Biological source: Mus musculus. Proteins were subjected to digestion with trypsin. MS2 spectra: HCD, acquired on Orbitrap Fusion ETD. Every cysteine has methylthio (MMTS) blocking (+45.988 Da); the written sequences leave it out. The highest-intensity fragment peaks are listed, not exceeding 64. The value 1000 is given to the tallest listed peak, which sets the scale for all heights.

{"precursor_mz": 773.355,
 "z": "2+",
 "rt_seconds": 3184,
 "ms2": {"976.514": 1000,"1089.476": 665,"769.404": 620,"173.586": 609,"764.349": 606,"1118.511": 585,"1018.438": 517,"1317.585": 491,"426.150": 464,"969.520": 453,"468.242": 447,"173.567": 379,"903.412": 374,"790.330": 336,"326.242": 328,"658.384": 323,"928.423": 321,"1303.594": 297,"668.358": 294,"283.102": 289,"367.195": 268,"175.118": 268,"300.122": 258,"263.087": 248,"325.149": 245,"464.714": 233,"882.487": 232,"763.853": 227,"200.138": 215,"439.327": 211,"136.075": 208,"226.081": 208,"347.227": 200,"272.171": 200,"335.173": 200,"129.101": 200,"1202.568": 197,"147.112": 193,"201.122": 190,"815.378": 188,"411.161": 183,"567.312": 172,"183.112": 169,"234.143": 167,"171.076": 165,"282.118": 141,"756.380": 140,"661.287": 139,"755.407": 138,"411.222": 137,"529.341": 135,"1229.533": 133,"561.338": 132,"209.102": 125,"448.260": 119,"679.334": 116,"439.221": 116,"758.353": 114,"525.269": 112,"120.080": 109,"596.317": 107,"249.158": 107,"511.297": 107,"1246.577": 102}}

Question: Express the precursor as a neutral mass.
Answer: Take the m/z, subtract 1.00728, multiply what remains by 2, and you get 1544.695 Da.

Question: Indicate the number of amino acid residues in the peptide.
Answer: It contains 14 residues.

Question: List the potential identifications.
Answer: QNGQCSLTTVTGYK
Assignment confidence: 99%

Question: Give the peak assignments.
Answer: {"129.101": "y(1)-H2O+", "136.075": "imm Y", "147.112": "y(1)+", "226.081": "b(2)-NH3+", "282.118": "b(3)-H2O+", "283.102": "b(3)-NH3+", "367.195": "y(3)+", "411.161": "b(4)-NH3+", "468.242": "y(4)+", "567.312": "y(5)+", "668.358": "y(6)+", "764.349": "parent-H2O++", "769.404": "y(7)+", "882.487": "y(8)+", "969.520": "y(9)+", "1118.511": "y(10)+", "1246.577": "y(11)+", "1303.594": "y(12)+"}

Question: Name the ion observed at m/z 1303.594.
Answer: The peak at m/z 1303.594 is assigned to y(12)+, which represents the last 12 residues (GQCSLTTVTGYK), charge 1+.

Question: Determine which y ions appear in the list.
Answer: y1, y3, y4, y5, y6, y7, y8, y9, y10, y11 and y12.

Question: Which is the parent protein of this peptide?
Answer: Odorant-binding protein 1b (Obp1b, A2AEP0), residues 72 to 85 (not unique: other genes encoding it, 1).